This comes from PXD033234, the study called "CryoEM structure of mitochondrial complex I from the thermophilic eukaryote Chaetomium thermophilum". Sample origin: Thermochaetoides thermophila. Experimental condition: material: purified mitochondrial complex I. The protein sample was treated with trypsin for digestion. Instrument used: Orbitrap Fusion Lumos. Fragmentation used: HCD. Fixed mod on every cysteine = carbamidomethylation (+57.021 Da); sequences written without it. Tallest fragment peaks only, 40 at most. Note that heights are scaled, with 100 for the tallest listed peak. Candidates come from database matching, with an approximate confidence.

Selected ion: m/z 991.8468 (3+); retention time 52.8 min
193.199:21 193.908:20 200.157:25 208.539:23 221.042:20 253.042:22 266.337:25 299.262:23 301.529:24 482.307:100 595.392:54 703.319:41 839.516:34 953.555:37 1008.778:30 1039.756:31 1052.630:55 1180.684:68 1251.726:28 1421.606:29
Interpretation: LGGIGPHDGADSVGGDVFAAGAVNMLLPLPR (fairly confident)
PTMs: none | Explained intensity: 59% | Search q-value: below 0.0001 | Source protein: Putative mitochondrial outer membrane beta-barrel protein (CTHT_0046540, G0S9N6) | Protein positions: 375-405 | Taxon: Chaetomium thermophilum | Observed mass: 2972.519 Da
Peak assignments: 482.307: y4+; 595.392: y5+; 839.516: y7+; 953.555: y8+; 1052.630: y9+; 1180.684: y11+; 1251.726: y12+; 703.319: b16++